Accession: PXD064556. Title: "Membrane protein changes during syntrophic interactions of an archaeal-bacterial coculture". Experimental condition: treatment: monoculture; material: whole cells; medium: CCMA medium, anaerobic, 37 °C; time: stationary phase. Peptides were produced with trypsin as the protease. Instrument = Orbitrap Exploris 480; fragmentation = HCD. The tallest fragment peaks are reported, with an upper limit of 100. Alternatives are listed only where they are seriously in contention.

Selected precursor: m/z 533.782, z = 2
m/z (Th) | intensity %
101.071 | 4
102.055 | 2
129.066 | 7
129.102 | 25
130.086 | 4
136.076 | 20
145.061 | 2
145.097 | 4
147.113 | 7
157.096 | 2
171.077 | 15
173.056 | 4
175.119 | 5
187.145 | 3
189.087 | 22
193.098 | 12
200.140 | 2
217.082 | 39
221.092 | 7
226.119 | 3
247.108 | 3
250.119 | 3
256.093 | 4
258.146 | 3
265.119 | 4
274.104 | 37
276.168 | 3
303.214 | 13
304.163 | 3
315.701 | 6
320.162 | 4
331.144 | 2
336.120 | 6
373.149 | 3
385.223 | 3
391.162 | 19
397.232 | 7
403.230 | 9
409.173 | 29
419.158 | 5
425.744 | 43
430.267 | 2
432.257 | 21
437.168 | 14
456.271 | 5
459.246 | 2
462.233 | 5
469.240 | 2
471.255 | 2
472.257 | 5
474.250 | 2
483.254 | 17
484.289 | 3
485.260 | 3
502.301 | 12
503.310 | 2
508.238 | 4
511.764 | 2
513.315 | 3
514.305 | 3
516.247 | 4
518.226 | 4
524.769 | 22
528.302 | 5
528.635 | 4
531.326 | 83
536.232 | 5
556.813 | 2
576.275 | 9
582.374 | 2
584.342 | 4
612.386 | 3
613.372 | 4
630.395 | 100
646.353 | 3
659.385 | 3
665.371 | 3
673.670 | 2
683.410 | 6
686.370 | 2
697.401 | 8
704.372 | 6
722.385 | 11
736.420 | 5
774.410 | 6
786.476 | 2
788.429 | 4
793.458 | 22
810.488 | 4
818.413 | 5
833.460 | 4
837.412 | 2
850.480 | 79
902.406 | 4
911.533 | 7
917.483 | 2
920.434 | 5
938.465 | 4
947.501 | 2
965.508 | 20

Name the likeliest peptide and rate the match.
TDGYVVERK
Probability: 99%

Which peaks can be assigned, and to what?
imm. E (102.055); y1-H2O (129.102); y1-NH3 (130.086); imm. Y (136.076); int(DG-CO) (145.061); y1 (147.113); int(DG) (173.056); a2 (189.087); int(GY-CO) (193.098); b2 (217.082); int(GY) (221.092); b3-H2O (256.093); b3 (274.104); y2 (303.214); y5 2+ (315.701); int(GYV) (320.162); int(DGY) (336.120); int(VER) (385.223); y6 2+ (397.232); a4 (409.173); b4-H2O (419.158); y7 2+ (425.744); y3 (432.257); b4 (437.168); y8-H2O 2+ (474.250); y8 2+ (483.254); int(VVER) (484.289); a5 (508.238); y4-H2O (513.315); b5-H2O (518.226); y4 (531.326); b5 (536.232); y5-H2O (612.386); y5-NH3 (613.372); y5 (630.395); y6 (793.458); y7-NH3 (833.460); y7 (850.480); y8-H2O (947.501); y8 (965.508)
Apparently also in the isolation window: GVTIDVAHKK (2+), giving b2 (157.096); b3 (258.146); y5 (582.374); y6 (697.401); y7 (810.488); y8 (911.533)